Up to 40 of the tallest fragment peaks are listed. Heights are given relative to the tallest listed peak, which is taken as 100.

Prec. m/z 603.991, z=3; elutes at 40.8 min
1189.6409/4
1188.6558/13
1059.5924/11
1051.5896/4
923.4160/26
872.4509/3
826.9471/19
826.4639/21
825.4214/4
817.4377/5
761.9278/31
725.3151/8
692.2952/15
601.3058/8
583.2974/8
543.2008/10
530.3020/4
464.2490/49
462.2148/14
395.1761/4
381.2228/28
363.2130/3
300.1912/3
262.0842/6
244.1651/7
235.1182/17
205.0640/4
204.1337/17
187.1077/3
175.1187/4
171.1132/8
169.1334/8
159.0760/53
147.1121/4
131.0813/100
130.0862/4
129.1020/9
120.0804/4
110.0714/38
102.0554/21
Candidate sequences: {"SAEGGARPVIASIHPYGK": "90%"}
Mods: none
Theoretical neutral mass: 1808.9533 Da
Share of listed intensity explained: 61%
Backbone bonds with an ion: 8 of 17
Neutral mass: 1808.951 Da
Identified fragments:
147.1121 y1
204.1337 y2
464.2490 y4
601.3058 y5
872.4509 y8
761.9278 y15^2
159.0760 b2
825.4214 b9
129.1020 y1-H2O
130.0862 y1-NH3
187.1077 y2-NH3
817.4377 y16-H2O^2
131.0813 a2
235.1182 internal HP
102.0554 immonium E
110.0714 immonium H

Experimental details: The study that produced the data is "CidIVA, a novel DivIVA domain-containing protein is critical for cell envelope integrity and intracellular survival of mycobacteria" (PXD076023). Experimental condition: organism: Mycobacterium smegmatis; material: cell lysate immunoprecipitate; treatment: anti-FLAG pull-down; time: 12 h growth. Proteins were subjected to digestion with trypsin. Fragmentation by HCD; spectra measured on orbitrap.